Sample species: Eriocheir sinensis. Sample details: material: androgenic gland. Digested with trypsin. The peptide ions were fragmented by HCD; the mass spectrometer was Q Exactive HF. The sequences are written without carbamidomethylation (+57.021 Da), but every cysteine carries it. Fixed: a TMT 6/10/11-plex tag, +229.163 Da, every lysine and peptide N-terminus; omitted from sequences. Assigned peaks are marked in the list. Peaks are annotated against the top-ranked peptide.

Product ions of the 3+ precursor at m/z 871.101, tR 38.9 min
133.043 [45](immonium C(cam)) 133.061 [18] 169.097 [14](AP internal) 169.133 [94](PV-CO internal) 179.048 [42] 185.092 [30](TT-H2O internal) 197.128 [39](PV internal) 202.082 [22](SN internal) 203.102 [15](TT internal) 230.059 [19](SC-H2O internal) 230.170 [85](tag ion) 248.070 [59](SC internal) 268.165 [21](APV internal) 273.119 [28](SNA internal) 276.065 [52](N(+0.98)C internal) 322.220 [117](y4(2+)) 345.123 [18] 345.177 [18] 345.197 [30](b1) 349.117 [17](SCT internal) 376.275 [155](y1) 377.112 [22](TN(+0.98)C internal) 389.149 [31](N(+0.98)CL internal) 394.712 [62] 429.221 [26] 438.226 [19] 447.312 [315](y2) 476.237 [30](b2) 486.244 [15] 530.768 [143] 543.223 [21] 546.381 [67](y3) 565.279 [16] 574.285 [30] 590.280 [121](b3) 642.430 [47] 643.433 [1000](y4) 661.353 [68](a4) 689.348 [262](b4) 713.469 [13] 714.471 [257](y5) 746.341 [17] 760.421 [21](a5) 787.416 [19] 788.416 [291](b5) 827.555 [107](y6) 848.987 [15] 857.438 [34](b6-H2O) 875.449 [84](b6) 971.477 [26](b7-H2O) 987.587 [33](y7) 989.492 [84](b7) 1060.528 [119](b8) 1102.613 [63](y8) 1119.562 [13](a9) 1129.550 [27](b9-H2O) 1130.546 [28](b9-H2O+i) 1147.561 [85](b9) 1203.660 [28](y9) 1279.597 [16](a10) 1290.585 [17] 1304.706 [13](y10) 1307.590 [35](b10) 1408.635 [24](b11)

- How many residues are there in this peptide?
  Peptide length = 20 residues.

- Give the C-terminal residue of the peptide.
  Lysine (K)

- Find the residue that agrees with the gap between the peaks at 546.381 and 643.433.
  Taking the difference yields 97.052, in agreement with proline (P), residue mass 97.053.

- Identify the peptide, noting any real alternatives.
  1) DMNVVSNASCTTN(+0.98)CLAPVAK (99%)

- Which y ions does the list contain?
  y1, y2, y3, y4, y5, y6, y7, y8, y9 and y10.

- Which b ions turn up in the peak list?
  b1, b2, b3, b4, b5, b6, b7, b8, b9, b10 and b11.

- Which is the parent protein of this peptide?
  Glyceraldehyde-3-phosphate dehydrogenase (D7RF64), residues 140 to 159.